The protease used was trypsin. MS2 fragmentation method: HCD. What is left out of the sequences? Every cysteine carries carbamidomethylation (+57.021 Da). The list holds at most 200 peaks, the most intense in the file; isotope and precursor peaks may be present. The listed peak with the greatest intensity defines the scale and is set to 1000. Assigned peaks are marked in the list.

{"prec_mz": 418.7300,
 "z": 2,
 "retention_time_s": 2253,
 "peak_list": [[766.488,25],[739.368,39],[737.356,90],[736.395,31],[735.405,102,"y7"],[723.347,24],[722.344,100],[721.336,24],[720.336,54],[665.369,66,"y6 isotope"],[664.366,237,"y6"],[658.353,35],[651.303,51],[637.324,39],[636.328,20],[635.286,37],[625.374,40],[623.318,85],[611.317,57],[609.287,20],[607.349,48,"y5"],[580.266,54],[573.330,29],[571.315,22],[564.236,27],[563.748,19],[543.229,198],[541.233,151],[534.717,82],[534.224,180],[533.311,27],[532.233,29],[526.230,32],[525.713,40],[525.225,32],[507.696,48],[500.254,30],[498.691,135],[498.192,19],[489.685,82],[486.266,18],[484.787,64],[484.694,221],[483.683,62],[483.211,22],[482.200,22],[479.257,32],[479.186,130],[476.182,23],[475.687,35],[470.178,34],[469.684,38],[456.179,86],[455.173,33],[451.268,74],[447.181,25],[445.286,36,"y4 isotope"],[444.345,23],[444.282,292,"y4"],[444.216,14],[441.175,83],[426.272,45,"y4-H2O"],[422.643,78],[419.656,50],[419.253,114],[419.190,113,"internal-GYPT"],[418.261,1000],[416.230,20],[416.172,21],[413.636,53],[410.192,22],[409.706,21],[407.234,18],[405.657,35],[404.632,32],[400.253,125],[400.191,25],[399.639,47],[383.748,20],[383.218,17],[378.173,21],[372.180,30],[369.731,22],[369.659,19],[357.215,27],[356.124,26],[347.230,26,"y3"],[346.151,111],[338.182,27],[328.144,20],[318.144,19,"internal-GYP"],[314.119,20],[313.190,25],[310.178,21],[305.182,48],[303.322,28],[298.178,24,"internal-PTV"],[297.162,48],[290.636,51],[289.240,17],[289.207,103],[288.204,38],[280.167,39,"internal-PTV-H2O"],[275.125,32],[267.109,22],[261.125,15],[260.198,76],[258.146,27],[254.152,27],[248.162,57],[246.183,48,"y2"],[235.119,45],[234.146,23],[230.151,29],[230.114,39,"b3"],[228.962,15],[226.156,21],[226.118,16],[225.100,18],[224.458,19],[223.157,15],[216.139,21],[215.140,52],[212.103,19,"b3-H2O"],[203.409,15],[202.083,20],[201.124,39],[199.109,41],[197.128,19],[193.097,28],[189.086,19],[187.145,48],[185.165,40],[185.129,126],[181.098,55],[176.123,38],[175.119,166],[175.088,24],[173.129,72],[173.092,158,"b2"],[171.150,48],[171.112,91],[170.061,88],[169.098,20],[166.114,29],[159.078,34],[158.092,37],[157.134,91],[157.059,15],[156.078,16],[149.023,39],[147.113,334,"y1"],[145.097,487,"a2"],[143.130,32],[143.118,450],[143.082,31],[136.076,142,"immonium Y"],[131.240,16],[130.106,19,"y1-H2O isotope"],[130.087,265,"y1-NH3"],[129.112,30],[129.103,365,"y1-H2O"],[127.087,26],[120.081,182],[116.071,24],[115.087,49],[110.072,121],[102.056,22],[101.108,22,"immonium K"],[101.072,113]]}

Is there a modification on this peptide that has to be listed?
No modifications to list.

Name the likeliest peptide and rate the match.
TAGYPTVK 0.99

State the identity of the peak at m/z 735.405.
m/z 735.405 is assigned as y7, that is, the last 7 residues (AGYPTVK), charge 1+.

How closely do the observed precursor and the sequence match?
The deviation from the calculated m/z of 418.7293 is +1.8 ppm.

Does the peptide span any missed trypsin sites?
No.